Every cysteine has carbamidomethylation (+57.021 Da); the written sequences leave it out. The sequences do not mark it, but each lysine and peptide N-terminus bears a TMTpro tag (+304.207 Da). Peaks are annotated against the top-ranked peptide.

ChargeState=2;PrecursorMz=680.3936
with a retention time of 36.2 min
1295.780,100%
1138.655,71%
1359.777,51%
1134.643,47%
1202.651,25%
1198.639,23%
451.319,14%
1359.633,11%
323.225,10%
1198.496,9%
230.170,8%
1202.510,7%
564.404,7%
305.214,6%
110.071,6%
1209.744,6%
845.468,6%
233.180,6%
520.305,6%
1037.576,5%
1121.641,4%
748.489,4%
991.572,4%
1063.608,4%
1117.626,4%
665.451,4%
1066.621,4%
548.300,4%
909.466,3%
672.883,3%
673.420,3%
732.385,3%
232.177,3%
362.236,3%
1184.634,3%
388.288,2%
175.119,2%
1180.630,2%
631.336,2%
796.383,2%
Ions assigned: 451.319 is y1 | 564.404 is y2 | 665.451 is y3 | 362.236 is b1 | 548.300 is b3 | 796.383 is b5 | 909.466 is b6 | 748.489 is y4-CH4SO | 631.336 is b4-CH4SO | 732.385 is b5-CH4SO | 845.468 is b6-CH4SO | 520.305 is a3 | 1359.777 is precursor | 305.214 is cleaved tag
Top hit: GGEM[Oxidation]TLK
ID confidence: probable
Not ruled out: none found
Mods: oxidation on M4
Molecular formula: C46[13C]14H104N10[15N]4O18S
Calculated mass: 1358.7725 Da
Mass error: +0.1 ppm
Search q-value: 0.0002

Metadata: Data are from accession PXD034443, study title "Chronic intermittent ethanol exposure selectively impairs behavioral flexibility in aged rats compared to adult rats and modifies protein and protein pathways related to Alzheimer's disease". The sample was sourced from Rattus norvegicus. Sample details: material: hippocampus; time: aged (70 weeks old at start); tmt mix: ethanol gavage and water gavage rats; fraction: 4. Digestion enzyme: trypsin. Measured on Q Exactive HF.